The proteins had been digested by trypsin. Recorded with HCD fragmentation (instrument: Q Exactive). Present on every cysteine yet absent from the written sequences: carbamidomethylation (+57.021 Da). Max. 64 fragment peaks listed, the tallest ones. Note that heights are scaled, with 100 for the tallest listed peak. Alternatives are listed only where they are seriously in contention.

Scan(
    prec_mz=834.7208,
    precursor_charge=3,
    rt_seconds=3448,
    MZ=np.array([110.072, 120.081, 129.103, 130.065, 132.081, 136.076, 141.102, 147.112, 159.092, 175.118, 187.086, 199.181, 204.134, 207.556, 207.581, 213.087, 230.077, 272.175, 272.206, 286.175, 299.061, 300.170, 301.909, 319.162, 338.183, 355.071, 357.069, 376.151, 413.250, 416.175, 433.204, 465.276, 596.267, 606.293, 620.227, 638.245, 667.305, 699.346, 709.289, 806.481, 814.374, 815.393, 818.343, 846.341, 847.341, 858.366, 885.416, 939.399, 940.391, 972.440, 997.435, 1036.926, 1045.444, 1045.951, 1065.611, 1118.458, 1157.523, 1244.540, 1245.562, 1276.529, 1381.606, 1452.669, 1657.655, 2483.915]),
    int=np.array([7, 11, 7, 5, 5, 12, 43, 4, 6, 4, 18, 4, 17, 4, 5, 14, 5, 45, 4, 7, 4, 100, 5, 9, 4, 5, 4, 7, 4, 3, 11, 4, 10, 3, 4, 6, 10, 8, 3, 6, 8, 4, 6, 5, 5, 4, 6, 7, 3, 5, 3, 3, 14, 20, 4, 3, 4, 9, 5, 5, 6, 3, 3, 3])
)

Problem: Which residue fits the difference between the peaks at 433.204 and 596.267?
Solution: Observed difference: 163.063. Matching residue: tyrosine (Y). Residue mass: 163.063.

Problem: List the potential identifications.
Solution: LWIPDYFDAHSNASAFAYNDGK
Confidence: firm

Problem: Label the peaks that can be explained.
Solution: 110.072 [immonium H]; 120.081 [immonium F]; 129.103 [y1-H2O]; 136.076 [immonium Y]; 147.112 [y1]; 159.092 [immonium W]; 204.134 [y2]; 213.087 [int(PD)]; 230.077 [int(ND)]; 272.175 [a2]; 300.170 [b2]; 319.162 [y3]; 376.151 [int(PDY)]; 413.250 [b3]; 416.175 [y4-NH3]; 433.204 [y4]; 596.267 [y5]; 638.245 [int(PDYFD)]; 667.305 [y6]; 814.374 [y7]; 885.416 [y8]; 939.399 [y17++]; 972.440 [y9]; 1036.926 [y19-NH3++]; 1045.444 [y19++]; 1045.951 [y19++ isotope]; 1157.523 [y11]; 1244.540 [y12]; 1381.606 [y13]; 1452.669 [y14]

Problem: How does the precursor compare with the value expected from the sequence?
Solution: A theoretical m/z of 834.7169 puts the error at +4.7 ppm.

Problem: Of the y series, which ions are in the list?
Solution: y1, y2, y3, y4, y5, y6, y7, y8, y9, y11, y12, y13, y14, y17 and y19.

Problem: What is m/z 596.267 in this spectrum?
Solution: That's y5 at m/z 596.267, in other words the last 5 residues (YNDGK), charge 1+.

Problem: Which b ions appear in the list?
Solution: b2 and b3.